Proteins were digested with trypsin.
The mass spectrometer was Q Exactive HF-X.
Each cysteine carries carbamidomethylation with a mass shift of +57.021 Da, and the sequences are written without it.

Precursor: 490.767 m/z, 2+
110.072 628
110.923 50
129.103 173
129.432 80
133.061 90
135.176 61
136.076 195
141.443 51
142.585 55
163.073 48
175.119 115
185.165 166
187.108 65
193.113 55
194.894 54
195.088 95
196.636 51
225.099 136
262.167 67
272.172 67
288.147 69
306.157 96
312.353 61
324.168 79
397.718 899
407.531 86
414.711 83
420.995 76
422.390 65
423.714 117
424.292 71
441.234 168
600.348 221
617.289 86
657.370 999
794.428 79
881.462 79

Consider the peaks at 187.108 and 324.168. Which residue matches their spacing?
A difference of 137.060 is observed; it matches histidine (H), residue mass 137.059.

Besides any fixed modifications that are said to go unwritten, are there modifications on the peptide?
None.

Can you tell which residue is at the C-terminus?
R, that is, arginine.

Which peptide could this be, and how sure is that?
VSHGGALSPR (0.99)

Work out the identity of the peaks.
y7 = 657.370 | y8++ = 397.718 | imm H = 110.072 | y6 = 600.348 | y9++ = 441.234 | int. SH = 225.099 | y1 = 175.119 | b3-H2O = 306.157 | int. HG = 195.088 | y9 = 881.462 | b3 = 324.168 | y8 = 794.428 | y2 = 272.172 | b2 = 187.108